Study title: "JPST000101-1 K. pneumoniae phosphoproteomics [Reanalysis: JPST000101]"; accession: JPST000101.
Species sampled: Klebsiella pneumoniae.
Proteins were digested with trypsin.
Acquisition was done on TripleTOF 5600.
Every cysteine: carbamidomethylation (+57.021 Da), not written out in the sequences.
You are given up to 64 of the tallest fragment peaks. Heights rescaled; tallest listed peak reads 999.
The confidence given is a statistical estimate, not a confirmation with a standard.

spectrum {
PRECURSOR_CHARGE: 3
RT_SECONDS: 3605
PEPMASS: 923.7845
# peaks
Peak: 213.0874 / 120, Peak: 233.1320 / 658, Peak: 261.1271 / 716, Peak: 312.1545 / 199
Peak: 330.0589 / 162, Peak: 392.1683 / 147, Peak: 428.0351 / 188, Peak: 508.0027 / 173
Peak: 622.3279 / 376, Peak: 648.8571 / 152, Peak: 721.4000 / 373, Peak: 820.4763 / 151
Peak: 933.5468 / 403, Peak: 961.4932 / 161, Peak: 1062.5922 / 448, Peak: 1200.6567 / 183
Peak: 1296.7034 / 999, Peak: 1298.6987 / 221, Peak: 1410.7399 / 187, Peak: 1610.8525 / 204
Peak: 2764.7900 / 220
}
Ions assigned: 213.09 -> internal DP, 233.13 -> a2, 261.13 -> b2, 312.15 -> internal PDV, 392.17 -> b3, 622.33 -> y6, 648.86 -> y12(2+), 721.40 -> y7, 820.48 -> y8, 933.55 -> y9, 961.49 -> y18(2+), 1062.59 -> y10, 1296.70 -> y12, 1410.74 -> y13, 1610.85 -> y15
Rank 1: M(ox)LMNNLDPDVAENPHELVVYGGIGR [strong]
Mods: oxidation on M1 | Chemical formula: C119H189N33O39S2 | Monoisotopic mass: 2768.3262 Da | Share of listed intensity explained: 82% | Backbone bonds with an ion: 11 of 24 | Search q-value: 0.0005 | Organism: Klebsiella pneumoniae | Neutral mass: 2768.332 Da | Order not shown by the fragments: M1-L2, N4-D7, P8-V10, A11-E12, P14-H15, Y20-R25